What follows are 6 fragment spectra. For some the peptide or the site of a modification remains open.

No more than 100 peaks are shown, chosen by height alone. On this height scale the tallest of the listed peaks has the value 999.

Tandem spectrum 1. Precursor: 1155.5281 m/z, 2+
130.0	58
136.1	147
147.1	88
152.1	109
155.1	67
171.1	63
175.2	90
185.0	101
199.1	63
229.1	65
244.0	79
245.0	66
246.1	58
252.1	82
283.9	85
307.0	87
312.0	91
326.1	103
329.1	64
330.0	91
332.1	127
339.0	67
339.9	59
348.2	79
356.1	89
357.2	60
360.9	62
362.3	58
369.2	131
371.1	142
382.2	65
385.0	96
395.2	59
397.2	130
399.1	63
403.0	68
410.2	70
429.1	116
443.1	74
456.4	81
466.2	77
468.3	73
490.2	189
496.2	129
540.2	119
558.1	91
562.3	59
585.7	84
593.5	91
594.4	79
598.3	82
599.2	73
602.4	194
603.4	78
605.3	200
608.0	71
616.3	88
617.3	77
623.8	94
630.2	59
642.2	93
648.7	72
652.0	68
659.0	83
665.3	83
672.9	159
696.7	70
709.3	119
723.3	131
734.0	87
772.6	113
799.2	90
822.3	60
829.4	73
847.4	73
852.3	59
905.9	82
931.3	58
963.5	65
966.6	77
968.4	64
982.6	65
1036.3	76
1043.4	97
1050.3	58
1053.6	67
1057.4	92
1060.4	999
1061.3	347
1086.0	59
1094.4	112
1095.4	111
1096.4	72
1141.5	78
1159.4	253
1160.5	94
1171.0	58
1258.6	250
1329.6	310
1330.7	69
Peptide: SISSS[Phospho]NPDLAVVPGSVDDEVSR (unlikely) or SISS[Phospho]SNPDLAVVPGSVDDEVSR (unlikely) or SIS[Phospho]SSNPDLAVVPGSVDDEVSR (unlikely) or S[Phospho]ISSSNPDLAVVPGSVDDEVSR (unlikely)
Fragment annotation for the first candidate: 175.2 is y1, 244.0 is y2-H2O, 490.2 is y4, 558.1 is b6-H3PO4, 605.3 is y5, 665.3 is y13 2+, 963.5 is y9, 968.4 is y18 2+, 1043.4 is y10-NH3, 1053.6 is b11-H3PO4, 1060.4 is y10, 1061.3 is y10 iso1, 1141.5 is y11-H2O, 1159.4 is y11, 1160.5 is y11 iso1, 1258.6 is y12, 1329.6 is y13, 1330.7 is y13 iso1

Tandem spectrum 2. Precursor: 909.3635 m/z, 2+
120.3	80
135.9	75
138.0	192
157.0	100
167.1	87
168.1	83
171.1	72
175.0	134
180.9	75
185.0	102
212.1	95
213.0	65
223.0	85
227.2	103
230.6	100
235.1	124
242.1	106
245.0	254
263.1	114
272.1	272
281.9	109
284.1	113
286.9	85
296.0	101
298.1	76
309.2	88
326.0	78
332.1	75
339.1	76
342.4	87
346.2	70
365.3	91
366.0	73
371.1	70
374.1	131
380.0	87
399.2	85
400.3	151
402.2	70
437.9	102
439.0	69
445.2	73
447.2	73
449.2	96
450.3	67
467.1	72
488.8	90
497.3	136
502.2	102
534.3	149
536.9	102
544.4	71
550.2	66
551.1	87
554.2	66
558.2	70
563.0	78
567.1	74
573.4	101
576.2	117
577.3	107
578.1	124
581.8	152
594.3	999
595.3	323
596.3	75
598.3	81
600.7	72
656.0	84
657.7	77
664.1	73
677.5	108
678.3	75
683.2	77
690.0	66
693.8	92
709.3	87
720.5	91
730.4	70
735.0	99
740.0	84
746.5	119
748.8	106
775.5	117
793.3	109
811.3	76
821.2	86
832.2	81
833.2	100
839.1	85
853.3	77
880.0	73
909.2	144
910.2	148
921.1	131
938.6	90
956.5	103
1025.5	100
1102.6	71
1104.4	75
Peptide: EDFDSTSSSST[Phospho]PPQPR (possible) or EDFDSTS[Phospho]SSSTPPQPR (unlikely) or EDFDS[Phospho]TSSSSTPPQPR (unlikely) or EDFDSTSS[Phospho]SSTPPQPR (unlikely)
Fragment annotation for the first candidate: 120.3 is immonium F, 157.0 is y1-H2O, 175.0 is y1, 227.2 is b2-H2O, 245.0 is b2, 272.1 is y2, 374.1 is b3-H2O, 400.3 is y3, 497.3 is y4, 576.2 is b5-H2O or y5-H2O, 594.3 is y5 or b5, 677.5 is y6-H3PO4, 775.5 is y6, 956.5 is b9, 1025.5 is y10-H3PO4

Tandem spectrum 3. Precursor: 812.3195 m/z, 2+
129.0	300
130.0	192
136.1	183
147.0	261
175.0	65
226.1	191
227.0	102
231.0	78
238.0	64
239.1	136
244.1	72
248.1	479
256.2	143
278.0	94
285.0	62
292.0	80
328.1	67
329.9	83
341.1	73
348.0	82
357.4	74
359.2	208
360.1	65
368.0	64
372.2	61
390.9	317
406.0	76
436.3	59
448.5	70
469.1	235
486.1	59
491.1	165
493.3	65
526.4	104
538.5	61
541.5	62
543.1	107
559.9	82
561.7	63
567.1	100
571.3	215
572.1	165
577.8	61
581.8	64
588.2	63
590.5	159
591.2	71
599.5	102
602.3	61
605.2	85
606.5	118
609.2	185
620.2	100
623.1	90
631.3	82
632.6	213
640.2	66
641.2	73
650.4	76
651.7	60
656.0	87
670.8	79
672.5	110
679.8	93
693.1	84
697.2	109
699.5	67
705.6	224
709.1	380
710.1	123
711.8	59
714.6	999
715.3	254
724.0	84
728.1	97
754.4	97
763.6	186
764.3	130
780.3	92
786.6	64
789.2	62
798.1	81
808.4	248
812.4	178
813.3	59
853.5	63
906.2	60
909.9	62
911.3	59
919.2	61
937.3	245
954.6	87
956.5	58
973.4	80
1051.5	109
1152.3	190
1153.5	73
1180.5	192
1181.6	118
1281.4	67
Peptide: VREGES[Phospho]S[Phospho]VENETK (confident)
Modified residues: phosphorylation on S6 and phosphorylation on S7
Elemental formula: C58H100N18O32P2
Calculated mass: 1622.6226 Da
Matched intensity: 22%
Bonds covered: 6 of 12
Fragment annotation: 129.0 is y1-H2O, 147.0 is y1, 231.0 is y2-NH3, 238.0 is b2-H2O, 239.1 is b2-NH3, 248.1 is y2, 256.2 is b2, 357.4 is a3, 359.2 is y3-H2O, 368.0 is b3-NH3, 491.1 is y4, 543.1 is a5 or y9-H3PO4 2+, 571.3 is b5, 602.3 is y5-H2O, 620.2 is y5, 640.2 is b6-H3PO4, 763.6 is precursor-H3PO4 2+, 906.2 is b8-H3PO4

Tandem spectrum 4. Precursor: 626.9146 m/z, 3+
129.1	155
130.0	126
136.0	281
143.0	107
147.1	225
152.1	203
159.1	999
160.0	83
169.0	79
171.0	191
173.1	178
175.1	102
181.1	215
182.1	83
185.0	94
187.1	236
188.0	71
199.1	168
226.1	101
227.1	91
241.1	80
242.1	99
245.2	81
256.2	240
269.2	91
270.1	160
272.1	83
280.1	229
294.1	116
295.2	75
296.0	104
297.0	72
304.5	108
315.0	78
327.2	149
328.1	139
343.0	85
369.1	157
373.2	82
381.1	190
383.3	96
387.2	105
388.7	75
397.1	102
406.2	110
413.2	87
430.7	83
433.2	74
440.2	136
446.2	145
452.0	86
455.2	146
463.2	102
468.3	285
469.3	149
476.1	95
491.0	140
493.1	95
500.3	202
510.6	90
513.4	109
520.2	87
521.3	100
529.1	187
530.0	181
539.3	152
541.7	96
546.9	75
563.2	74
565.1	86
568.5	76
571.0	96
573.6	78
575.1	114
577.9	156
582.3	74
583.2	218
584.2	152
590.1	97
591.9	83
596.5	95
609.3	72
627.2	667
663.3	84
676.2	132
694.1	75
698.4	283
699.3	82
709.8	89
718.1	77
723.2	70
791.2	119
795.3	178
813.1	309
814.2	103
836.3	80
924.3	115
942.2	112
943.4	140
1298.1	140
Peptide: SVPTVDS[Phospho]GNEDDDSSFK (likely) or SVPT[Phospho]VDSGNEDDDSSFK (unlikely)
Fragment annotation for the first candidate: 129.1 is y1-H2O, 147.1 is y1, 159.1 is a2, 169.0 is b2-H2O, 187.1 is b2, 256.2 is a3, 294.1 is y2, 381.1 is y3, 468.3 is y4, 529.1 is y9 2+, 583.2 is y5, 698.4 is y6 or y12 2+, 813.1 is y7, 814.2 is y7 iso1, 942.2 is y8

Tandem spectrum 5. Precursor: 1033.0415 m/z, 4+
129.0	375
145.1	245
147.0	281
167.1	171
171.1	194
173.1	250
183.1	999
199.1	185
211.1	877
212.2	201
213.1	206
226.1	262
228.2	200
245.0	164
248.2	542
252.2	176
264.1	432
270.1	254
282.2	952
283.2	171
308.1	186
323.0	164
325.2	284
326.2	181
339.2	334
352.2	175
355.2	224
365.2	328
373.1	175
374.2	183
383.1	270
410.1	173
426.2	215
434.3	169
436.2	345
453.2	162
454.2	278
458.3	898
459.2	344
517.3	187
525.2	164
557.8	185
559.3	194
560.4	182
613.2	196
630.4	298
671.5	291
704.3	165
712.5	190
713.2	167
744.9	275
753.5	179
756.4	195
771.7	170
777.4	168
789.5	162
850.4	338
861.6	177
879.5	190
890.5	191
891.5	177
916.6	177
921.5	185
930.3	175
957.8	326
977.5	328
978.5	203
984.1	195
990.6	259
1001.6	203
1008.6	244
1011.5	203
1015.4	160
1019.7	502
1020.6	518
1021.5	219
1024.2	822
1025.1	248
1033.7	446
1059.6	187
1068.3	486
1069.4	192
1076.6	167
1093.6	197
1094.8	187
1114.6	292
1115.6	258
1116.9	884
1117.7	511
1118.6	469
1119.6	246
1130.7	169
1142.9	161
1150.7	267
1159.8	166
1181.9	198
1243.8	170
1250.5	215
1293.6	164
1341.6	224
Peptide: TAPLAPLQNGPSLASKPSS[Phospho]PPPPQQFVVQHSLFATPITK (possible) or TAPLAPLQNGPS[Phospho]LASKPSSPPPPQQFVVQHSLFATPITK (unlikely) or TAPLAPLQNGPSLAS[Phospho]KPSSPPPPQQFVVQHSLFATPITK (unlikely) or TAPLAPLQNGPSLASKPS[Phospho]SPPPPQQFVVQHSLFATPITK (unlikely)
Fragment annotation for the first candidate: 129.0 is y1-H2O, 145.1 is a2, 147.0 is y1, 173.1 is b2, 248.2 is y2, 270.1 is b3, 355.2 is a4, 365.2 is b4-H2O, 426.2 is a5, 436.2 is b5-H2O, 454.2 is b5, 458.3 is y4, 459.2 is y4 iso1, 557.8 is y10 2+, 559.3 is y5, 630.4 is y6, 671.5 is y12 2+, 777.4 is y7, 890.5 is y8, 977.5 is y9, 978.5 is y9 iso1, 1008.6 is precursor-H3PO4 4+, 1019.7 is y18 2+, 1024.2 is y28 3+, 1068.3 is y19 2+, 1094.8 is b23-H3PO4 2+ or b22 2+, 1114.6 is y10, 1115.6 is y10 iso1, 1116.9 is y20 2+, 1341.6 is y12

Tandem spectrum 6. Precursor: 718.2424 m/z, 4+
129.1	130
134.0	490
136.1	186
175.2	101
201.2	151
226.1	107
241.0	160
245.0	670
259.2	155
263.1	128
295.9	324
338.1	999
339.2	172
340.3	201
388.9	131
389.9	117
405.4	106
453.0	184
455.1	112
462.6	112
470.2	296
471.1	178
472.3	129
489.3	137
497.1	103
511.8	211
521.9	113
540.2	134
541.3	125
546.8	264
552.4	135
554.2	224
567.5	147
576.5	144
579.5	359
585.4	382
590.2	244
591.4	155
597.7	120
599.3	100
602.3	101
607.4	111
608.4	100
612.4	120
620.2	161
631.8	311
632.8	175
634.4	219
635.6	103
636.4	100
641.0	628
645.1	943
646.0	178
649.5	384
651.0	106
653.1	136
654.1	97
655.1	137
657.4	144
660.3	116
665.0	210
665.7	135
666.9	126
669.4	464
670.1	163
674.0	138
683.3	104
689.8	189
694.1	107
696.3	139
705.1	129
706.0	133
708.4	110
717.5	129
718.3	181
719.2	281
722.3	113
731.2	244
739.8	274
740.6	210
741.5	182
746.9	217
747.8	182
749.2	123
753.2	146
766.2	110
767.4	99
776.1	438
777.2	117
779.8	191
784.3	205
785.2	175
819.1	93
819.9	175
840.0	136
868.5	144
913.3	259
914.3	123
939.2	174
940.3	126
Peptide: RNS[Phospho]DRS[Phospho]EDGYHS[Phospho]DGDYGEHDYR (likely) or RNS[Phospho]DRS[Phospho]EDGY[Phospho]HSDGDYGEHDYR (unlikely)
Fragment annotation for the first candidate: 175.2 is y1, 295.9 is y4 2+, 338.1 is y2, 453.0 is y3, 455.1 is b4-H3PO4, 590.2 is y4, 776.1 is y6, 777.2 is y6 iso1, 939.2 is y7, 940.3 is y7 iso1

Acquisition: Sample: Mus musculus. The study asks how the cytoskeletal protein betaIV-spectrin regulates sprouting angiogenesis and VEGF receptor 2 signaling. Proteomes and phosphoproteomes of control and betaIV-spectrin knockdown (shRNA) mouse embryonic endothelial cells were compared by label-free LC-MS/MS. Recorded on Orbitrap Fusion Lumos. Fragment m/z values are accurate only to about 0.5.